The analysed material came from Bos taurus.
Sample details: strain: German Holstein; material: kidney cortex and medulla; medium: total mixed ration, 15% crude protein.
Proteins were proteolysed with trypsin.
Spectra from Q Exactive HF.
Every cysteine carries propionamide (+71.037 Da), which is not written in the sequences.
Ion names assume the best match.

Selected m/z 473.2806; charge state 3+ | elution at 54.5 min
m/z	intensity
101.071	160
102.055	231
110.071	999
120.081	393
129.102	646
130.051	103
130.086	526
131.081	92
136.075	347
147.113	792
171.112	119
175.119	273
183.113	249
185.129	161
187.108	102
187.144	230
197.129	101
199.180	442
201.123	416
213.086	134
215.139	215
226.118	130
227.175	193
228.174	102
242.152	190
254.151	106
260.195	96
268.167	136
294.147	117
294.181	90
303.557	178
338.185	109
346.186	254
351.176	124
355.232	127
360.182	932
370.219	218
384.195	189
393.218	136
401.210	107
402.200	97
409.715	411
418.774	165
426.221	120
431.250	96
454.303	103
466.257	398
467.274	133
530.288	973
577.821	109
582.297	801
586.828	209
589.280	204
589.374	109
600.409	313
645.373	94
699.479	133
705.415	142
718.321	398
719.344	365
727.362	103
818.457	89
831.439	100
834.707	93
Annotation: imm. Q = 101.071 | imm. H = 110.071 | y1-H2O = 129.102 | y1-NH3 = 130.086 | y1 = 147.113 | internal VP = 197.129 | internal PD = 213.086 | internal LQ = 242.152 | b6-H2O++ = 351.176 | internal LQL = 355.232 | b6++ = 360.182 | b3 = 370.219 | b7-NH3++ = 401.210 | b7++ = 409.715 | y7++ = 418.774 | internal VLQL = 454.303 | b8++ = 466.257 | b4 = 467.274 | b9++ = 530.288 | b10-H2O++ = 577.821 | b5 = 582.297 | b10++ = 586.828 | y5 = 600.409 | y6 = 699.479 | b6 = 719.344
Best candidate: RNVPDHVLQLVK
Estimated confidence: very high, 99%
Formula: C63H108N20O17 | Theoretical neutral mass: 1416.8201 Da | Mass error: -0.1 ppm | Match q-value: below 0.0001 | Protein match: Dipeptidase 1 (DPEP1, Q3SZM7)